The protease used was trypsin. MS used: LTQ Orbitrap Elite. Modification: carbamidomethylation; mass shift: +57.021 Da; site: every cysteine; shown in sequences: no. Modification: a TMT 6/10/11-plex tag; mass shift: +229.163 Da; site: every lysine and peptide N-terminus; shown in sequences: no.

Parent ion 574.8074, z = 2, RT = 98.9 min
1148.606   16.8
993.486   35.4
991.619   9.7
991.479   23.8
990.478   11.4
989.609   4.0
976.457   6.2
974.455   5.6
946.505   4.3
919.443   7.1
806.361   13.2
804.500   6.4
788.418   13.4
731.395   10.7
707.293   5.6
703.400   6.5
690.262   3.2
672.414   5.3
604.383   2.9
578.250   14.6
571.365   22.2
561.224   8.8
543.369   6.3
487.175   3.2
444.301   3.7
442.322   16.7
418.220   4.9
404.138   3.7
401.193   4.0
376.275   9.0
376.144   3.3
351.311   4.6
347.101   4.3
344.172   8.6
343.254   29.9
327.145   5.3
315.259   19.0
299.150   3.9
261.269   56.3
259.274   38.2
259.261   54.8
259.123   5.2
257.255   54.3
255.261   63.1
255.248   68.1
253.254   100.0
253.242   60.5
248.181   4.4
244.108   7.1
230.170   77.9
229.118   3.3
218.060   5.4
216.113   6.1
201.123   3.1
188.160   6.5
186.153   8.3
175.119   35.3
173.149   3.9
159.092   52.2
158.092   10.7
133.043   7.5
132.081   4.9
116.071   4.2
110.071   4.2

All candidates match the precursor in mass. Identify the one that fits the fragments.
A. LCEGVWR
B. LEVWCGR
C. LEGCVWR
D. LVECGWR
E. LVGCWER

D

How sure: 0.99
Explained peaks:
175.12,y1
418.22,y3
578.25,y4
707.29,y5
806.36,y6
343.25,b1
442.32,b2
571.37,b3
731.40,b4
788.42,b5
158.09,y1-NH3
344.17,y2-NH3
401.19,y3-NH3
561.22,y4-NH3
690.26,y5-NH3
315.26,a1
543.37,a3
703.40,a4
1148.61,prec
347.10,ECG internal
404.14,CGW internal
133.04,imm C(cam)
159.09,imm W
230.17,tag ion